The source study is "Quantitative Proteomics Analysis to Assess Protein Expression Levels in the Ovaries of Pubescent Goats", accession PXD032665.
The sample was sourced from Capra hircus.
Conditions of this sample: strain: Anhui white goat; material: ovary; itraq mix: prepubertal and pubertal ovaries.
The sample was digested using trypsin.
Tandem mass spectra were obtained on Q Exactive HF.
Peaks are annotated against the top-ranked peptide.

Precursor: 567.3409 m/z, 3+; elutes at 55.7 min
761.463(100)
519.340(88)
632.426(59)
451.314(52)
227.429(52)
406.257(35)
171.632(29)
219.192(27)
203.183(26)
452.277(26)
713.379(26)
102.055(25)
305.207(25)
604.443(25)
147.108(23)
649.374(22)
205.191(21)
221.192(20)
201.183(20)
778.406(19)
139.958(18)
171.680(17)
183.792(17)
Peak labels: b4 = 761.463; b2 = 519.340; b3 = 632.426; y1 = 451.314; b1 = 406.257; y3 = 713.379; imm. E = 102.055; y3-CH4SO = 649.374
Peptide call: [iTRAQ8plex]-TLLELLDM[Oxidation]K[iTRAQ8plex] - confident
Modifications: an iTRAQ 8-plex tag on the N-terminus, oxidation on M8 and an iTRAQ 8-plex tag on K9 | Formula: C62[13C]14H134N16[15N]2O22S | Monoisotopic mass: 1699.0051 Da | Mass error: -2.5 ppm | Matched intensity: 53% | Cleavages seen: 6 of 8 | Protein's organism: Capra hircus | Neutral mass: 1699.001 Da | Order not shown by the fragments: D7-M8